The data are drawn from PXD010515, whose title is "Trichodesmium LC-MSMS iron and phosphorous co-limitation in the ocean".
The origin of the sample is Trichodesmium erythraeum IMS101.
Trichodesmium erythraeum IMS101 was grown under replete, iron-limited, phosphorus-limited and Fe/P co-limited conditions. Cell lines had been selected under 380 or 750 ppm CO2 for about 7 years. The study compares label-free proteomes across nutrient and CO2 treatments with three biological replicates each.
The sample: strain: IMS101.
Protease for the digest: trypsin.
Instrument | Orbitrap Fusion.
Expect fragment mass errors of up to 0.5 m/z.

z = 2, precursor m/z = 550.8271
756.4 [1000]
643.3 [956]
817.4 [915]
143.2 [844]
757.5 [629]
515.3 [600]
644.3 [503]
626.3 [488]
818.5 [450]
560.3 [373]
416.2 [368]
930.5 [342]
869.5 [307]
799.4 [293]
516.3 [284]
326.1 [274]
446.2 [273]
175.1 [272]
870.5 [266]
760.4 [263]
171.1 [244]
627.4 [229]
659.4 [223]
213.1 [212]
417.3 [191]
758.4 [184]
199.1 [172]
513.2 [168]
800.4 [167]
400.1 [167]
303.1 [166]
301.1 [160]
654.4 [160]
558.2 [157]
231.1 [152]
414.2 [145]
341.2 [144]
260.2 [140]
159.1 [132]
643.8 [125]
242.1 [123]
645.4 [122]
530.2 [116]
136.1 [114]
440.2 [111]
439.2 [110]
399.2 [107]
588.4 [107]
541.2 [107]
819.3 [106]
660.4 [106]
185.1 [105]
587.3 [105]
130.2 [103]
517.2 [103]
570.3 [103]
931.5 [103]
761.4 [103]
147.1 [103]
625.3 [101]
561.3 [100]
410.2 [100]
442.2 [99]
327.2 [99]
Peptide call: GIIGTVNWLK
Estimated probability: 99%
Precursor mass error: +0.6 ppm | Cleavages seen: 8 of 9 | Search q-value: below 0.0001 | Organism: Trichodesmium erythraeum | Order taken from the database: G1-I2
Explained peaks:
756.4 [1000] ?
643.3 [956] ?
817.4 [915] y7
143.2 [844] a2
757.5 [629] ?
515.3 [600] ?
644.3 [503] ?
626.3 [488] ?
818.5 [450] y7 iso1
560.3 [373] y4
416.2 [368] ?
930.5 [342] y8
869.5 [307] ?
799.4 [293] y7-18
516.3 [284] ?
326.1 [274] ?
446.2 [273] y3
175.1 [272] ?
870.5 [266] ?
760.4 [263] y6
171.1 [244] b2
627.4 [229] ?
659.4 [223] y5
213.1 [212] ?
417.3 [191] ?
758.4 [184] ?
199.1 [172] ?
513.2 [168] ?
800.4 [167] ?
400.1 [167] ?
303.1 [166] ?
301.1 [160] ?
654.4 [160] ?
558.2 [157] ?
231.1 [152] ?
414.2 [145] ?
341.2 [144] b4
260.2 [140] y2
159.1 [132] Imm-W
643.8 [125] ?
242.1 [123] y2-18
645.4 [122] ?
530.2 [116] ?
136.1 [114] ?
440.2 [111] ?
439.2 [110] ?
399.2 [107] ?
588.4 [107] ?
541.2 [107] ?
819.3 [106] ?
660.4 [106] y5 iso1
185.1 [105] ?
587.3 [105] ?
130.2 [103] ?
517.2 [103] ?
570.3 [103] ?
931.5 [103] y8 iso1
761.4 [103] y6 iso1
147.1 [103] y1
625.3 [101] ?
561.3 [100] y4 iso1
410.2 [100] ?
442.2 [99] b5
327.2 [99] ?